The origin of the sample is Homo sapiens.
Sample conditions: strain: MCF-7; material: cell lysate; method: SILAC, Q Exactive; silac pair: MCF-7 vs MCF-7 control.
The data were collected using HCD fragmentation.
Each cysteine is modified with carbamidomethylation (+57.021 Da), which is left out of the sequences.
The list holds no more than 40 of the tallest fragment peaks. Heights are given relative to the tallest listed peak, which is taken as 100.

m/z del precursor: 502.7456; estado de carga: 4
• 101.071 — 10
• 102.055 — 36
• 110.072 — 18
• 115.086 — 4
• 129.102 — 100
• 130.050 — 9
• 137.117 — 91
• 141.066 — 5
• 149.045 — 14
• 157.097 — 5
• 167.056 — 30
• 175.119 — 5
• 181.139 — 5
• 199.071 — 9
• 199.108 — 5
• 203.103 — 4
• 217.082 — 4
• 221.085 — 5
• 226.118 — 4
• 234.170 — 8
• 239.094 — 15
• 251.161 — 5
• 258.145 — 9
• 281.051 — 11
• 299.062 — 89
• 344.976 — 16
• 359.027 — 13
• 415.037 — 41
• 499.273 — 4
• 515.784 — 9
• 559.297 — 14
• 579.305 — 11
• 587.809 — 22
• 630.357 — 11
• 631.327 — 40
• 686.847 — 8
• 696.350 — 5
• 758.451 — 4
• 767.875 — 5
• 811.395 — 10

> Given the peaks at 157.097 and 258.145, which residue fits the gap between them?
The distance between the peaks is 101.048, which fits the residue mass of threonine (T), 101.048.

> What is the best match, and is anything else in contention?
* VGTESGSESGSSNAKEPKTR: 99%

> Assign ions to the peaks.
102.06 is immonium E | 129.10 is a2+ | 157.10 is b2+ | 175.12 is y1+ | 251.16 is y4++ | 258.15 is b3+ | 515.78 is y9++ | 559.30 is y10++ | 579.31 is y11-NH3++ | 587.81 is y11++ | 630.36 is y5+ | 631.33 is y12++ | 686.85 is y13-H2O++ | 758.45 is y6+ | 767.88 is y15++ | 811.40 is y16++

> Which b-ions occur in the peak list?
b2 and b3.

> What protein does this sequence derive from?
Small ribosomal subunit protein bS1m (MRPS28, Q9Y2Q9), residues 29 to 48.

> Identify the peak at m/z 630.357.
The peak at m/z 630.357 belongs to y5+, i.e. the last 5 residues (EPKTR), charge 1+.